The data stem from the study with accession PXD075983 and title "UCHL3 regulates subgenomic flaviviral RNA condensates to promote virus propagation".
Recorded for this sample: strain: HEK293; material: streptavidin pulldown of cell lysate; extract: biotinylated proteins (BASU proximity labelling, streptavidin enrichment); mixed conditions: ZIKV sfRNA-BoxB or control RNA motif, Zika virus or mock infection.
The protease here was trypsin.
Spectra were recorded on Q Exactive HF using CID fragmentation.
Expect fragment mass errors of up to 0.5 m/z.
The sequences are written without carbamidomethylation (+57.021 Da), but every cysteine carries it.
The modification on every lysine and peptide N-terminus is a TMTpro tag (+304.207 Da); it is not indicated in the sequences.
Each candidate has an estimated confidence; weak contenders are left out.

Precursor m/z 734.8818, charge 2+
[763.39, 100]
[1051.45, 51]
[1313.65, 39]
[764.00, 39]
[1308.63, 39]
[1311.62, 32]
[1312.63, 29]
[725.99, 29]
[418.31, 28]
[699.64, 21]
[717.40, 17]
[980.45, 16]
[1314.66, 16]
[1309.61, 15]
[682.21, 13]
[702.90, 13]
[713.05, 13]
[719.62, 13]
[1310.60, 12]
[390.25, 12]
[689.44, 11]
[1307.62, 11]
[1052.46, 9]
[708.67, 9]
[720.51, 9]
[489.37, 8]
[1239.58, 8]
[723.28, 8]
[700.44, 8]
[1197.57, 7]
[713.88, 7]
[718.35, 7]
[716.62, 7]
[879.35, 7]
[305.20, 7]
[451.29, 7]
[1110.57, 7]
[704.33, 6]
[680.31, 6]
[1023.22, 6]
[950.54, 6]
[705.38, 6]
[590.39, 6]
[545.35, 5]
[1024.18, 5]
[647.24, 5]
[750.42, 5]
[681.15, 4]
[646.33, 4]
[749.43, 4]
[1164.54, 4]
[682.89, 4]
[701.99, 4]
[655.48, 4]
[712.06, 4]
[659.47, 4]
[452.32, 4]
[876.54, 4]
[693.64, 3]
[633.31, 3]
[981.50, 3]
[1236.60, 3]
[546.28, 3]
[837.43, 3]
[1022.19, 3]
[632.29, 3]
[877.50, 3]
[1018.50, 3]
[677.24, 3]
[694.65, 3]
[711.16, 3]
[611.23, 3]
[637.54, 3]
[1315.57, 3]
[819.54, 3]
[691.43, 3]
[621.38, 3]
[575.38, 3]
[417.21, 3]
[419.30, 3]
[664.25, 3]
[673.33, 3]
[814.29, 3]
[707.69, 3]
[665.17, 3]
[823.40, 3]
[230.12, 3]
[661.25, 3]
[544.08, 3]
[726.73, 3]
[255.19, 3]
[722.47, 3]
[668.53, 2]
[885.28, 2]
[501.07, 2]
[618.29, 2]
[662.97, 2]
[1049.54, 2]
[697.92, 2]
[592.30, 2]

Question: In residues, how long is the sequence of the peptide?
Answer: Number of residues: 10.

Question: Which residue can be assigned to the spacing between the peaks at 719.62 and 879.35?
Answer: The gap comes to 159.73. The residue that fits is cysteine (C) with carbamidomethylation, residue mass 160.03.

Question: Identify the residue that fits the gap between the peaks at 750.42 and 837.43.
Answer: Gap 87.01: serine (S), residue mass 87.03.

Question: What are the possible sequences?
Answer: IATCSLCSPR
Conf.: 0.99
Other candidates: none found

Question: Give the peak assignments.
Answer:
255.19 → y2-NH3
390.25 → a1
418.31 → b1
419.30 → b1 13C
489.37 → b2
590.39 → b3
632.29 → y5
719.62 → y6
722.47 → a4
725.99 → precursor-H2O^2+
750.42 → b4
819.54 → b5-H2O
837.43 → b5
879.35 → y7
950.54 → b6
980.45 → y8
981.50 → y8 13C
1051.45 → y9
1052.46 → y9 13C
1110.57 → b7
1197.57 → b8

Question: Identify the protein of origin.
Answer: E3 ubiquitin-protein ligase MIB1 (MIB1, Q86YT6), residues 837 to 846.

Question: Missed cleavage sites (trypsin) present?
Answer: The peptide contains none.